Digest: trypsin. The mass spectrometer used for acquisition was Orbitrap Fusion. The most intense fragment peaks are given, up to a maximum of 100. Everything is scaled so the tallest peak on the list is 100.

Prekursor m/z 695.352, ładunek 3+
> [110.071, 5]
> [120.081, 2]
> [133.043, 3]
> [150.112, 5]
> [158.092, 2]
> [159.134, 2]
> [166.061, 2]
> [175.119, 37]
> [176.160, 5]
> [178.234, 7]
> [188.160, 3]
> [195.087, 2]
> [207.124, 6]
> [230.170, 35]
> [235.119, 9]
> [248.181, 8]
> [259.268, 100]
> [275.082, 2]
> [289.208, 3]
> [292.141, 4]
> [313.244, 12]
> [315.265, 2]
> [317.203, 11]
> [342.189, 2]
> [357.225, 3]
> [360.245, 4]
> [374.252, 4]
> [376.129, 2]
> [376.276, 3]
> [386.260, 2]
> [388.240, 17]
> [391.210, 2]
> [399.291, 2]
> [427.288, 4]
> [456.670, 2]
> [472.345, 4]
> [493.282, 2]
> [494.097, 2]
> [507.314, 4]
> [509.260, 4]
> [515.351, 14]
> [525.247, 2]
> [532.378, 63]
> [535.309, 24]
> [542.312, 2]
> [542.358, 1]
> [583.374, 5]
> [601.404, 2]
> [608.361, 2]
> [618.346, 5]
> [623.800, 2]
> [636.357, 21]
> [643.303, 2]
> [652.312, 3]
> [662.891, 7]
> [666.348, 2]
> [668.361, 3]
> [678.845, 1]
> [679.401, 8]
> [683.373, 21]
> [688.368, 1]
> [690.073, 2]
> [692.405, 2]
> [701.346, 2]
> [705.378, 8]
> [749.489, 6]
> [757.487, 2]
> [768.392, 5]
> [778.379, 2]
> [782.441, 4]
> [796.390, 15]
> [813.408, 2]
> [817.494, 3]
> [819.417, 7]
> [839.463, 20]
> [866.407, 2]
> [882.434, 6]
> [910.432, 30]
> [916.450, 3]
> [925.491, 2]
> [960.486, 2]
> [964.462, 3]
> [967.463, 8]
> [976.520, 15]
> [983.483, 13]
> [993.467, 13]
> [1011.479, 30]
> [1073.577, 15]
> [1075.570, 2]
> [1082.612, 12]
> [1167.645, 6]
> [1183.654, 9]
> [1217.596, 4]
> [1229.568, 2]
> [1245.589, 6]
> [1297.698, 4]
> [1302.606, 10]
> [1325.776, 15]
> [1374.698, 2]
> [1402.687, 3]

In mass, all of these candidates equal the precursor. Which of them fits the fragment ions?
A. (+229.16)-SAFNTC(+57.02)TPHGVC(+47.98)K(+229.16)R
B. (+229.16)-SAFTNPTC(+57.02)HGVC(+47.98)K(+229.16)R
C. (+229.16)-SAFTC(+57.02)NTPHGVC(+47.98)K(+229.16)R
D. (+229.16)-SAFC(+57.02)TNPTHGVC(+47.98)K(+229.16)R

C = (+229.16)-SAFTC(+57.02)NTPHGVC(+47.98)K(+229.16)R. Counting the matched b and y ions gives 16 for A, 14 for B, 18 for C and 15 for D.

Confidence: fairly high, 90%
Ions assigned: 110.071 imm H | 120.081 imm F | 133.043 imm C(cam) | 158.092 y1-NH3 | 175.119 y1 | 195.087 internal HG | 207.124 internal PH-CO | 230.170 cleaved tag | 235.119 internal PH | 275.082 internal C(+57.02)N | 289.208 a1 | 292.141 internal PHG | 317.203 b1 | 342.189 y3^2+ | 360.245 a2 | 376.129 internal TC(+57.02)N | 388.240 b2 | 391.210 internal PHGV | 507.314 a3 | 509.260 internal C(+47.98)K(+229.16) | 515.351 y2-NH3 | 532.378 y2 | 535.309 b3 | 608.361 a4 | 618.346 b4-H2O | 636.357 b4 | 643.303 b10-NH3^2+ | 666.348 y3-NH3 | 683.373 y3 | 701.346 b11^2+ | 768.392 a5 | 778.379 b5-H2O | 782.441 y4 | 796.390 b5 | 839.463 y5 | 882.434 a6 | 910.432 b6 | 976.520 y6 | 983.483 a7 | 993.467 b7-H2O | 1011.479 b7 | 1073.577 y7 | 1217.596 a9 | 1245.589 b9 | 1302.606 b10